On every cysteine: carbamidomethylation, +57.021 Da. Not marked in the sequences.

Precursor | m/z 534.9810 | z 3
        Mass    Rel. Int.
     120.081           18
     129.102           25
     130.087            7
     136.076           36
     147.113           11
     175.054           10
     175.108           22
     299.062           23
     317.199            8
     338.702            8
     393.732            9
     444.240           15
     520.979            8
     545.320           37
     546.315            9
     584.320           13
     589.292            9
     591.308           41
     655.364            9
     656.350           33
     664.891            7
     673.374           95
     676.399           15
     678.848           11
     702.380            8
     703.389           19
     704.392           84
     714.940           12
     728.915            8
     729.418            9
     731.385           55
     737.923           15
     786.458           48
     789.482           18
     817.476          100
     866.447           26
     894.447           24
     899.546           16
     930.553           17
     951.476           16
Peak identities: y1 +K = 147.113, y5 = 545.320, y6 +Q = 673.374, y7 +I = 786.458, y7++ = 393.732, y8 +L = 899.546, y12++ = 714.940, b1 +[Carbamyl]-M = 175.054, b3 +IR = 444.240, b4 +F = 591.308, b5 +I = 704.392, b6 +L = 817.476, b7 +I = 930.553, b10++ +QNR = 664.891, b12++ +AG = 728.915, y1-H2O = 129.102, y1-NH3 = 130.087, y6-NH3 = 656.350, a5 = 676.399, a6 = 789.482, imm F = 120.081, b12++ iso1 = 729.418
Sequence: [Carbamyl]-MIRFILIQNRAGK
Match probability: 0.99
PTMs: carbamylation on the N-terminus | Formula: C71H123N23O17S | Mass error: +1.5 ppm | Intensity explained: 67% | Bond coverage: 9 of 12 | Residues whose order the peaks leave open: I2-R3, N9-R10, A11-G12

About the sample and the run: This sample is of Homo sapiens origin. Conditions of this sample: strain: U2OS; treatment: untreated; time: 0 h; extract: His10-SUMO-2 conjugate purification (denaturing). Digest: trypsin. Which fragmentation method? HCD.